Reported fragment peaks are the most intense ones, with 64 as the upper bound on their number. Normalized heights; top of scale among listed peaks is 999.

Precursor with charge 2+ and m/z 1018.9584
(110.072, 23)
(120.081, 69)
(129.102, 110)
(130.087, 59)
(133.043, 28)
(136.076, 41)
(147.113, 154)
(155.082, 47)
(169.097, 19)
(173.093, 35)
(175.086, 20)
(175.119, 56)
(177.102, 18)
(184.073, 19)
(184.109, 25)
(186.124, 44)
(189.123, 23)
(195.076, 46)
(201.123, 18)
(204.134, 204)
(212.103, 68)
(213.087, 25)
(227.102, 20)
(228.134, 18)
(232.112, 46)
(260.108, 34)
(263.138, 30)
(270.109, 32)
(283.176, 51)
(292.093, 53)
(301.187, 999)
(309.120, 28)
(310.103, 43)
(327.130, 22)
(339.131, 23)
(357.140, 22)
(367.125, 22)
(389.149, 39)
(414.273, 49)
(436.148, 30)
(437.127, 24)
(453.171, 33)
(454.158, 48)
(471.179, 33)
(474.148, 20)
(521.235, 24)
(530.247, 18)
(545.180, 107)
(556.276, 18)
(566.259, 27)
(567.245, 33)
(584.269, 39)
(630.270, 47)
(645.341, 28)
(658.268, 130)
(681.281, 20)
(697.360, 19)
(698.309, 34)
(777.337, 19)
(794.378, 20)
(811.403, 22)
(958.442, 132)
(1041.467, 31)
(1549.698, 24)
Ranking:
1) C(cam)VEVGDDEDTGDTIGSVIR | low
Observed mass: 2035.902 Da
Annotated peaks: 175.119 (y1); 1549.698 (y15); 260.108 (b2); 389.149 (b3); 133.043 (a1); 232.112 (a2)

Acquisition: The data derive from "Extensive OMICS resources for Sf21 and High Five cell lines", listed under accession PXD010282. The study covers Spodoptera frugiperda and Trichoplusia ni. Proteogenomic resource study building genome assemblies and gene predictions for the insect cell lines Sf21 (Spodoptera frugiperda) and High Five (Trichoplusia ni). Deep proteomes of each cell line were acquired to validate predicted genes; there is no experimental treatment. Sample conditions: strain: Sf21; material: cells; extract: tryptic peptides, high pH reversed-phase prefractionated; method: MaxQuant Andromeda peak list, HCD FTMS. Proteins were proteolysed with trypsin. These are deconvoluted peaks, so an ion of higher charge, the precursor included, can appear at its 1+ m/z.